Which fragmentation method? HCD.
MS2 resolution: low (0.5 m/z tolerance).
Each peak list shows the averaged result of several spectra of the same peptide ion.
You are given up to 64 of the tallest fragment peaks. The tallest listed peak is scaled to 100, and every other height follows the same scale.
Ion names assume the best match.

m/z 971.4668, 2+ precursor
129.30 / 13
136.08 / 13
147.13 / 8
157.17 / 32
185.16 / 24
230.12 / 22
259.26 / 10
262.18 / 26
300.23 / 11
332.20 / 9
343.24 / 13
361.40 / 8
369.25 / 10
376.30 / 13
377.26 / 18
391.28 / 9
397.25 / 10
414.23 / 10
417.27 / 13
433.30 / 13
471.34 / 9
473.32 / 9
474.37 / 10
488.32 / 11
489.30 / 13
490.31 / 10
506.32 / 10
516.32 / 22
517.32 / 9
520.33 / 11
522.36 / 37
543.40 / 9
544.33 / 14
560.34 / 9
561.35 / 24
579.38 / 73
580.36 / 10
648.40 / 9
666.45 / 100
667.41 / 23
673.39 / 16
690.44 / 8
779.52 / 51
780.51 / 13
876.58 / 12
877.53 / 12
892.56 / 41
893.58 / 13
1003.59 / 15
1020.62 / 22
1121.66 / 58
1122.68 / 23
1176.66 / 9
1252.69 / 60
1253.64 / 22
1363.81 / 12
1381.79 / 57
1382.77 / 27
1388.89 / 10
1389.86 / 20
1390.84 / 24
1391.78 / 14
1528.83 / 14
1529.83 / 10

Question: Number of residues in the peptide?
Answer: It contains 17 residues.

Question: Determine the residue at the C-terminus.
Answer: Lysine [K].

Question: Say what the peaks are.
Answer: y1+ = 147.13 | y2+ = 262.18 | y4+ = 522.36 | y5+ = 579.38 | y6+ = 666.45 | y7+ = 779.52 | y8+ = 892.56 | y9+ = 1020.62 | y10+ = 1121.66 | y11+ = 1252.69 | y12+ = 1381.79 | y13+ = 1528.83 | b2+ = 185.16 | b3+ = 300.23 | b4+ = 414.23 | b5+ = 561.35 | b6+ = 690.44 | b12+ = 1363.81 | y6-H2O+ = 648.40 | y9-NH3+ = 1003.59 | b4-NH3+ = 397.25 | b5-H2O+ = 543.40 | b5-NH3+ = 544.33 | b6-NH3+ = 673.39 | a2+ = 157.17 | imm. Y = 136.08 | y5+ M+1 = 580.36 | y6+ M+1 = 667.41 | y7+ M+1 = 780.51 | y8+ M+1 = 893.58 | y10+ M+1 = 1122.68 | y11+ M+1 = 1253.64 | y12+ M+1 = 1382.77 | y13+ M+1 = 1529.83

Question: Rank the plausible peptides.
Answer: ALDNFEMTQLLSGPYDK, 0.99

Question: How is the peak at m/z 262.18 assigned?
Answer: For m/z 262.18, the assignment is y2+: the last 2 residues (DK), charge 1+.

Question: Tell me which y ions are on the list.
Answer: y1, y2, y4, y5, y6, y7, y8, y9, y10, y11, y12 and y13.

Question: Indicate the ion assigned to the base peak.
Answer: m/z 666.45 represents y6+, namely the last 6 residues (SGPYDK), charge 1+.